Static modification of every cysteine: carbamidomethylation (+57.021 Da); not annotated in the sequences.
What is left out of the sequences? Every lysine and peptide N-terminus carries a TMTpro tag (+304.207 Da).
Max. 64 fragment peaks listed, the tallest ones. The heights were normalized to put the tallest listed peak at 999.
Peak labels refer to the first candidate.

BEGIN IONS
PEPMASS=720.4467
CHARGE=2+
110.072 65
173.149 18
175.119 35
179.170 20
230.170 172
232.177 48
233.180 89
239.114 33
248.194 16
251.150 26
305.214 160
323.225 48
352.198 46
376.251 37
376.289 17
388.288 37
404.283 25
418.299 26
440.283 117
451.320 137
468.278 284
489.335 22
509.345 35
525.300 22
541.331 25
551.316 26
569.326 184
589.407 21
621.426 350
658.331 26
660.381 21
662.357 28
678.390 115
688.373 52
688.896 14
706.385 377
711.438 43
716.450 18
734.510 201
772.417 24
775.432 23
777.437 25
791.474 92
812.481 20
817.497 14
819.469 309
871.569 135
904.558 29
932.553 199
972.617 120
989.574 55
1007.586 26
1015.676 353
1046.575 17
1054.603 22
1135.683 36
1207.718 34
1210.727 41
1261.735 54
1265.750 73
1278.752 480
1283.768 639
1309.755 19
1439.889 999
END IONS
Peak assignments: imm H = 110.072, int(TH) = 239.114, int(HL) = 251.150, cleaved tag = 305.214, int(THL) = 352.198, a_1 = 440.283, y_1 = 451.320, b_1 = 468.278, a_2 = 541.331, b_2-H2O = 551.316, b_2 = 569.326, y_3 = 621.426, a_3 = 678.390, b_3-H2O = 688.373, b_3 = 706.385, prec-H2O^2+ = 711.438, y_4 = 734.510, a_4 = 791.474, b_4 = 819.469, y_5 = 871.569, a_5 = 904.558, b_5 = 932.553, y_6 = 972.617, b_6 = 989.574, prec = 1439.889
Shortlist: {"YTHLLGK": "firm"}
Theoretical neutral mass: 1438.8793 Da; Precursor mass error: -0.3 ppm; Share of listed intensity explained: 61%; Backbone bonds with an ion: 6 of 6; Measured neutral mass: 1438.879 Da

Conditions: The material is from Python bivittatus. The study asks how post-prandial cardiac hypertrophy in Burmese pythons regresses during fasting after a meal. Python ventricular tissue from several feeding timepoints (2 pythons per timepoint, 2 preparations per ventricle) was profiled by TMT-based proteomics alongside transcriptomics, and FoxO1 function was tested in cultured cardiomyocytes treated with post-fed python plasma. Sample conditions: material: heart ventricle tissue; mixed: pooled feeding timepoints (TMT multiplex). Enzyme: trypsin. Instrument = Q Exactive HF-X. Note that fragments of known charge are reported as if singly charged.